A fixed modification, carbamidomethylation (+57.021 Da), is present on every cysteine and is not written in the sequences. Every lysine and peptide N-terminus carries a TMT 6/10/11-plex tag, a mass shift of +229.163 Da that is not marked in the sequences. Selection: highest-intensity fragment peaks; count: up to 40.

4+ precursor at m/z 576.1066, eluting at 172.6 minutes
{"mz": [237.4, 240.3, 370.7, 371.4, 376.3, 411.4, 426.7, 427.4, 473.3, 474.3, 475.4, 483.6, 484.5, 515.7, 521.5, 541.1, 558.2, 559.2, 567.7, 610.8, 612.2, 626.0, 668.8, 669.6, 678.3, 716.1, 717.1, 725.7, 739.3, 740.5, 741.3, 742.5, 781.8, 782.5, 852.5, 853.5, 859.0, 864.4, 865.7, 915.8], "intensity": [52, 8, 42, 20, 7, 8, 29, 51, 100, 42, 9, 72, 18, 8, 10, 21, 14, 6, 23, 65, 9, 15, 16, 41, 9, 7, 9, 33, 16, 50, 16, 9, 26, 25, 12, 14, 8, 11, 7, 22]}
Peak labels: [(376.3, "y1 +K"), (473.3, "y2 +P"), (740.5, "y5 +PGL"), (370.7, "y5++"), (853.5, "y6 +L"), (427.4, "y6++"), (725.7, "y12++"), (739.3, "b5"), (852.5, "b6 +L"), (859.0, "b15++"), (668.8, "y11++ or b11++"), (781.8, "b13++ or y13++"), (474.3, "y2 M+1"), (741.3, "y5 M+1")]
Candidate: PAPMLLLDAPSILPGLPK (very strong, 99%)
Elemental formula: C103[13C]8H187N21[15N]2O26S; Calculated mass: 2300.3947 Da; Bond coverage: 7 of 17; From protein: WASH complex subunit 1 (PAPYR_2012, A0ABQ8UQK8); Stretches of unproven order: P1-L5, L7-I12, P14-G15

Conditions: The specimen is from Paratrimastix pyriformis. Conditions of this sample: material: cells; tmt channels: differential centrifugation subcellular fractions (LOPIT). The peptides come from proteins digested with trypsin. Precursors were fragmented using CID; instrument: Orbitrap Fusion. MS2 resolution: low (0.5 m/z tolerance).